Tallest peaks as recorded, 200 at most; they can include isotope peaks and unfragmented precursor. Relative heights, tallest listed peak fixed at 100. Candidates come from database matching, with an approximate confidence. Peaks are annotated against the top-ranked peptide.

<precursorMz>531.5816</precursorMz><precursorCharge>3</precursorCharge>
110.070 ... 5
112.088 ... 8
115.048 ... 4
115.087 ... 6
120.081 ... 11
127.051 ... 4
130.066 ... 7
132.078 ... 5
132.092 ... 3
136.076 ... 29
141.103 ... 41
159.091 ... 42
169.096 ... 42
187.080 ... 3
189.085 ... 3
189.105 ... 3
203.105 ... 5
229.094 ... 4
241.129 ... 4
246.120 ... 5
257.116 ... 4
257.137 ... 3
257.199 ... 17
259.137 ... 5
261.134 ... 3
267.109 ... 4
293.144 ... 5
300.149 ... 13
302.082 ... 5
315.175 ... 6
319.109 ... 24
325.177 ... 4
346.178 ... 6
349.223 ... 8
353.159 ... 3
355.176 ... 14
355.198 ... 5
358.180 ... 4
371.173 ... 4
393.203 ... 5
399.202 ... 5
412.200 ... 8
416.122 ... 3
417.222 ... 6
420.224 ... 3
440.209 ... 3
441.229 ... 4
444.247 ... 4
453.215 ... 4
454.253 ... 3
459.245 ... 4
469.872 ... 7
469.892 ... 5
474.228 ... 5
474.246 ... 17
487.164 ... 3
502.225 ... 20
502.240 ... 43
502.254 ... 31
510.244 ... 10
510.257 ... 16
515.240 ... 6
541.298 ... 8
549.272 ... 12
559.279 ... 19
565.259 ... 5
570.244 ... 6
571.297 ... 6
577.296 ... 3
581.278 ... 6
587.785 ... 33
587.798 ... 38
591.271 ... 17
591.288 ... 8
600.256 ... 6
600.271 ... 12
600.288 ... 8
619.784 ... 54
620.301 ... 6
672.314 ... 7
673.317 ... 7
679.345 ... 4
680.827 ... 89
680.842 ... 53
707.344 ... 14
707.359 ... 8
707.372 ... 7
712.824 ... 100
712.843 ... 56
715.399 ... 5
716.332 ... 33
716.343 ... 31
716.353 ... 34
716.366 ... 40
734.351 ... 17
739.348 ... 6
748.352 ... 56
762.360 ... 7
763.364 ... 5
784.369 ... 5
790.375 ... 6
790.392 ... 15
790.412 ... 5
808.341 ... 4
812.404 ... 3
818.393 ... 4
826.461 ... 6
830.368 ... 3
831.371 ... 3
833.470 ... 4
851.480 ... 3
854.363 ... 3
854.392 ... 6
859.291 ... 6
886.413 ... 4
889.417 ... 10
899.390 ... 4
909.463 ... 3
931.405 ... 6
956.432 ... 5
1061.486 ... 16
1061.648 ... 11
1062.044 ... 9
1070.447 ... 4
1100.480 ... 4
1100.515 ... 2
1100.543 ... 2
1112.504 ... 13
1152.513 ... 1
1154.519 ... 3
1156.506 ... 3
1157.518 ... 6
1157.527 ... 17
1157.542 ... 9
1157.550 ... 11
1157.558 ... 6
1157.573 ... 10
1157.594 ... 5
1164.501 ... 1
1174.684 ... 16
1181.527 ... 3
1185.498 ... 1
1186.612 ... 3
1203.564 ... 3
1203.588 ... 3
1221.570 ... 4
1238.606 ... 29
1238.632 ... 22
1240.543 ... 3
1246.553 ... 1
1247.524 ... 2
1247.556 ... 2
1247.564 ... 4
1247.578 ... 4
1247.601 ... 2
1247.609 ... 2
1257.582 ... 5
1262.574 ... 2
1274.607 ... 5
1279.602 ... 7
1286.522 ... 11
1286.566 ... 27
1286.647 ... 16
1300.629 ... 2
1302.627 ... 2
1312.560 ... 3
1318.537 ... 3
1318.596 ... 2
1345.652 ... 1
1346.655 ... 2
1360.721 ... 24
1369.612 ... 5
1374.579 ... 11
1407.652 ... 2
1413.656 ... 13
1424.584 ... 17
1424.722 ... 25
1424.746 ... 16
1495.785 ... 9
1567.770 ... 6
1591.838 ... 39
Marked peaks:
549.272: y4
707.344: y6
854.392: y7
1181.527: y11
591.271: y11^2+
619.784: y12^2+
712.824: y13^2+
748.352: y14^2+
169.096: b2
355.176: b3
412.200: b4
259.137: y2-NH3
346.178: y3-NH3
790.375: y7-CH4SO
1164.501: y11-NH3
559.279: y11-CH4SO^2+
587.785: y12-CH4SO^2+
680.827: y13-CH4SO^2+
716.343: y14-CH4SO^2+
739.348: y14-H2O^2+
565.259: b7-H2O
141.103: a2
229.094: GGGG internal
112.088: imm R-NH3
159.091: imm W
First choice: PAWGGGGRM(+15.99)GTWSTR (99%)
Molecular formula: C68H101N23O20S
Calculated monoisotopic mass: 1591.7314 Da
Precursor error: -5.3 ppm
Explained intensity: 31%
Cleavages seen: 7 of 14
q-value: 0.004
From protein: B-lymphocyte antigen CD19 (CD19, P15391)
Residues whose order the peaks leave open: G5-R8, G10-T11, W12-R15

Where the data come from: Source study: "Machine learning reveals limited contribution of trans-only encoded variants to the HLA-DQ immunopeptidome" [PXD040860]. The sample under study is from Homo sapiens. Sample details: run type: fraction series; strain: IHW09004; material: HLA-homozygous B lymphoblastoid cells; medium: RPMI with 15% fetal bovine serum and sodium pyruvate; extract: HLA-DQ-bound peptides (SPVL3 antibody affinity eluate); fraction: RP-HPLC fraction 20. The analysis was done without digesting the sample with a protease. The mass spectrometer used for acquisition was TripleTOF 5600.